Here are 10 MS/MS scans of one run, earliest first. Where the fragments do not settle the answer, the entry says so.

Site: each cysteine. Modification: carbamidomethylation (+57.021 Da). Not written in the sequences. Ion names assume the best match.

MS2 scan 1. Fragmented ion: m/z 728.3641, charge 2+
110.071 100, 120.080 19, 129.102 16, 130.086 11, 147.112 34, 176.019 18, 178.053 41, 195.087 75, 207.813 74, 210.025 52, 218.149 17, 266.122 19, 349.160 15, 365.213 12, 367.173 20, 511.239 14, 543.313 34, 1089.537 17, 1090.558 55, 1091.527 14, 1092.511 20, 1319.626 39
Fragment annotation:
- y1 +K, 147.112
- y2 +A, 218.149
- y3 +F, 365.213
- y10, 1089.537
- b2 +HG, 195.087
- b3 +A, 266.122
- b4 +T, 367.173
- b11, 1091.527
- y1-H2O, 129.102
- y1-NH3, 130.086
- b4-H2O, 349.160
- Imm-H, 110.071
- Imm-F, 120.080
Rank 1: HGATPDALQEAFAK
Posterior probability: 90%
Protein's organism: Amycolatopsis mediterranei
Observed mass: 1454.714 Da

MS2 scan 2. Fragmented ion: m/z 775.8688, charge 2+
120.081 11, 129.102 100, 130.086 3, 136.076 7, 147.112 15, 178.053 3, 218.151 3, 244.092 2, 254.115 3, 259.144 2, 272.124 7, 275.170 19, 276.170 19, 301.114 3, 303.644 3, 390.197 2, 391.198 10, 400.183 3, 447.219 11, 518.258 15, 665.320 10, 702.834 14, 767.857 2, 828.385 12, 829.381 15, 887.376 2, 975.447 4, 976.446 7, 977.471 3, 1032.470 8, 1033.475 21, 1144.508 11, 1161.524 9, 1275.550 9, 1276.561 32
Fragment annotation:
- y1 +K, 147.112
- y2 +A, 218.151
- y3 +G, 275.170
- y4 +D, 390.197
- y5 +G, 447.219
- y6 +A, 518.258
- y7 +F, 665.320
- y8 +Y, 828.385
- y9 +F, 975.447
- y10 +G, 1032.470
- y12 +DQ, 1275.550
- b2 +FK, 276.170
- b3 +D, 391.198
- b8, 1033.475
- b10 +AG, 1161.524
- b11 +D, 1276.561
- y1-H2O, 129.102
- y1-NH3, 130.086
- b2-NH3, 259.144
- b10-NH3, 1144.508
- int(DQ), 244.092
- int(DQG), 301.114
- Imm-F, 120.081
- Imm-Y, 136.076
Rank 1: FKDQGFYFAGDGAK
Posterior probability: 99%
Protein's organism: Amycolatopsis mediterranei
Observed mass: 1549.723 Da

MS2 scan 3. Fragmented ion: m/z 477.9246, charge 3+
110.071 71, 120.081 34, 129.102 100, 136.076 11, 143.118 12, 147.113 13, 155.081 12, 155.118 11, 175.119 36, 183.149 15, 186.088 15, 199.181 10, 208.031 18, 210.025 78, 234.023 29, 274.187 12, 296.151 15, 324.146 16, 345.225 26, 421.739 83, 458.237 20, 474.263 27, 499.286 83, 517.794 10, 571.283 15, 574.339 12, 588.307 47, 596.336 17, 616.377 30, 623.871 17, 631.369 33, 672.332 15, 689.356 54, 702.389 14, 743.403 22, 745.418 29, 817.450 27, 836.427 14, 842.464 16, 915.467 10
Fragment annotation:
- y1 +R, 175.119
- y2 +V, 274.187
- y3 +A, 345.225
- y4 +E, 474.263
- y5 +N, 588.307
- y6 +T, 689.356
- y7 +F, 836.427
- b5, 499.286
- b6 +P, 596.336
- b7 +F, 743.403
- y5-NH3, 571.283
- y6-NH3, 672.332
- y8-H2O, 915.467
- y8-H2O++, 458.237
- Imm-F, 120.081
Rank 1: KVAEAPFTNEAVR
Posterior probability: 99%
Protein's organism: Amycolatopsis mediterranei
Observed mass: 1430.752 Da

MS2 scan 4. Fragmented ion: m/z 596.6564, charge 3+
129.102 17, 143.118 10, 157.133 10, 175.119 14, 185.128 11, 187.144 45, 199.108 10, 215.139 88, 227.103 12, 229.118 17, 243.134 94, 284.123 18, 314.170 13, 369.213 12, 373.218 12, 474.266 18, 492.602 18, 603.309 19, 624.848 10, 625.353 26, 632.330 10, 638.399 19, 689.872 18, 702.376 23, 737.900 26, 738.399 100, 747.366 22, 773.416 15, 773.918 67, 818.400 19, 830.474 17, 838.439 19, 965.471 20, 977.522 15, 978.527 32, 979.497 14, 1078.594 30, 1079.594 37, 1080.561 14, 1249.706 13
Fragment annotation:
- y1 +R, 175.119
- y3 +PT, 373.218
- y4 +T, 474.266
- y5 +E, 603.309
- y6 +V, 702.376
- y7 +K, 830.474
- y9 +TF, 1078.594
- y11++ +GI, 624.848
- y13++ +PE, 737.900
- y14++ +A, 773.416
- b2 +IE, 243.134
- b3 +A, 314.170
- a2, 215.139
- int(PEG), 284.123
- y9 isotope, 1079.594
Rank 1: IEAPEGITFKVETPTR
Posterior probability: 99%
Protein's organism: Amycolatopsis mediterranei
Observed mass: 1786.947 Da

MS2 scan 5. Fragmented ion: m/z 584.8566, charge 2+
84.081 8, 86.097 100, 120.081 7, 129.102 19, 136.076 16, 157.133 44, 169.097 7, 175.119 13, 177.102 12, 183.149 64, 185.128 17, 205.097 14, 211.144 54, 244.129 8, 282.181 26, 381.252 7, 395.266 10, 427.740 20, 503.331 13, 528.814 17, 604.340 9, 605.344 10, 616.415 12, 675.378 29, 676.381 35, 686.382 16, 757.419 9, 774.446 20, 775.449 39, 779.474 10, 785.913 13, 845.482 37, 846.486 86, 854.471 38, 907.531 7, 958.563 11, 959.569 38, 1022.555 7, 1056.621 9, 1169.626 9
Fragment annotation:
- y1 +R, 175.119
- y5, 604.340
- y6 +A, 675.378
- y7 +V, 774.446
- y8 +A, 845.482
- y9 +I, 958.563
- b2 +LP, 211.144
- b4 +IA, 395.266
- y7-NH3, 757.419
- a2, 183.149
- int(PIA), 282.181
- int(PIAV), 381.252
- Imm-L/I, 86.097
Rank 1: LPIAVATNLTR
Posterior probability: 99%
Protein's organism: Amycolatopsis mediterranei
Observed mass: 1167.699 Da

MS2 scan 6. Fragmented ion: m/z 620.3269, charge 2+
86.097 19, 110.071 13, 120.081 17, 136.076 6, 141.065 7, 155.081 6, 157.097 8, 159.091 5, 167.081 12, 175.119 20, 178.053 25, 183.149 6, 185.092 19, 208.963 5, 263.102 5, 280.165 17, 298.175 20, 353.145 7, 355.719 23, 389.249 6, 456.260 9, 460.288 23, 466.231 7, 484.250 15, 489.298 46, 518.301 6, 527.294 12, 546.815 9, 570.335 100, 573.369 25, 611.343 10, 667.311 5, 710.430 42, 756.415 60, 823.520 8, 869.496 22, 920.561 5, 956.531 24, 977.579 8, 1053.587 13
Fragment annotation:
- y1 +R, 175.119
- y5, 570.335
- y6 +W, 756.415
- y7 +L, 869.496
- y8 +S, 956.531
- y9 +P, 1053.587
- y9++, 527.294
- y4-NH3, 456.260
- b4-H2O, 353.145
- b5-H2O, 466.231
- int(PS-CO), 157.097
- int(PS-H2O), 167.081
- int(PS), 185.092
- int(PSL-H2O), 280.165
- int(PSL), 298.175
- Imm-L/I, 86.097
- Imm-W, 159.091
Rank 1: ADPSLWPQAVR
Posterior probability: 99%
Protein's organism: Amycolatopsis mediterranei
Observed mass: 1238.639 Da
Probably mixed in: FDGPIHLATLR (2+), giving b2 263.102, y3 389.249, y4 460.288, y5 573.369, y6 710.430, y8 920.561

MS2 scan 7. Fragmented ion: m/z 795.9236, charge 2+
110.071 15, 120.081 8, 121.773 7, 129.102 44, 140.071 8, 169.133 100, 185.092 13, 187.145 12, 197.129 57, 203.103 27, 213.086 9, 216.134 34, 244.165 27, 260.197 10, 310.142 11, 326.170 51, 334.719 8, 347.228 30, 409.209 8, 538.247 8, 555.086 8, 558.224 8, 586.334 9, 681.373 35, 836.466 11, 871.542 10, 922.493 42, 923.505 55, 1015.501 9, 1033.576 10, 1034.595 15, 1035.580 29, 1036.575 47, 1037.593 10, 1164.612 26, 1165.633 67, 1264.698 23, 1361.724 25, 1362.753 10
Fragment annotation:
- y2 +KI, 260.197
- y3 +S, 347.228
- y8, 922.493
- y9 +L, 1035.580
- y10 +E, 1164.612
- b2-H2O, 213.086
- b3-H2O, 310.142
- b4-H2O, 409.209
- b5-H2O, 538.247
- a2, 203.103
- int(PVE), 326.170
- Imm-F, 120.081
Rank 1: ETPVELSFNQVSKI
Posterior probability: 90%
Protein's organism: Amycolatopsis mediterranei
Observed mass: 1589.833 Da

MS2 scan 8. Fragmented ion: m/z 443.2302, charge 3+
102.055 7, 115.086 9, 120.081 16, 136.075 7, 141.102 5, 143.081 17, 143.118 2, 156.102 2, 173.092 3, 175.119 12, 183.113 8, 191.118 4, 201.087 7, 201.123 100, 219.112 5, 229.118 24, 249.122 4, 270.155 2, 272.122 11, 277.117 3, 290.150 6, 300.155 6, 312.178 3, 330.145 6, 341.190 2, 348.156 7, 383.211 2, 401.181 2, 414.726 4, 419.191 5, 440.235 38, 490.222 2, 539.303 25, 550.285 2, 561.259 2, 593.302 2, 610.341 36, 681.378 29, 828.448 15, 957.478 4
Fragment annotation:
- y1 +R, 175.119
- y2 +H, 312.178
- y3 +A, 383.211
- y4 +G, 440.235
- y5 +V, 539.303
- y5++, 270.155
- y6 +A, 610.341
- y7 +A, 681.378
- y7++, 341.190
- y8 +F, 828.448
- y8++, 414.726
- y9 +E, 957.478
- y11++ +AA, 550.285
- b2 +DL, 229.118
- b3 +A, 300.155
- a2, 201.123
- int(AA-CO), 115.086
- int(AA), 143.081
- int(AE-CO), 173.092
- int(FA-CO), 191.118
- int(AE), 201.087
- int(FA), 219.112
- int(EF-CO), 249.122
- int(AAE), 272.122
- int(EF), 277.117
- int(FAA), 290.150
- int(AEF-H2O), 330.145
- int(AEF), 348.156
- int(AAEF), 419.191
- Imm-E, 102.055
- Imm-F, 120.081
Rank 1: DLAAEFAAVGAHR
Posterior probability: 99%
Protein's organism: Amycolatopsis mediterranei
Observed mass: 1326.669 Da

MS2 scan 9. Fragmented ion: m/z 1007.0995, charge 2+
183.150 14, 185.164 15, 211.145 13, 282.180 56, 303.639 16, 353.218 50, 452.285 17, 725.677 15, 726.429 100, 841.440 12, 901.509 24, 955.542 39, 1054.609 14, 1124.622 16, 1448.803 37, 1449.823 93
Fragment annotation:
- y7, 726.429
- y8 +D, 841.440
- y11 +AVL, 1124.622
- y14 +PNL, 1448.803
- a2, 185.164
- int(PLA), 282.180
- int(PLAA), 353.218
Rank 1: VIPLAAPNLAVLDPNVAVAR
Posterior probability: 60%
Observed mass: 2012.184 Da

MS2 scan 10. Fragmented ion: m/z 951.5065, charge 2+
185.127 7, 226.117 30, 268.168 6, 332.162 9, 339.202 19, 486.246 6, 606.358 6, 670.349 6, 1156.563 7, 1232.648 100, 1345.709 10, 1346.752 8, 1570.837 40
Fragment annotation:
- y10, 1232.648
- y13 +PQL, 1570.837
- b2 +LA, 185.127
- b3 +M(+15.99), 332.162
- b6 +PQL, 670.349
- b6-CH4SO, 606.358
- int(PQ), 226.117
- int(PQL), 339.202
Rank 1: LAM(+15.99)PQLPEELFLESLR
Posterior probability: 60%
Observed mass: 1900.998 Da

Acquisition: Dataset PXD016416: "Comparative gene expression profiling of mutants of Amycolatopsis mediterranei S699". The sample is from Amycolatopsis mediterranei S699. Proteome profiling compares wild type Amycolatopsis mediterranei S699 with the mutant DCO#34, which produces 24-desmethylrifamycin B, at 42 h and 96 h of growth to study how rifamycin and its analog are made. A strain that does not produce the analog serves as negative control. Sample conditions: material: cells. Protein cleavage by trypsin. Which instrument? Q Exactive.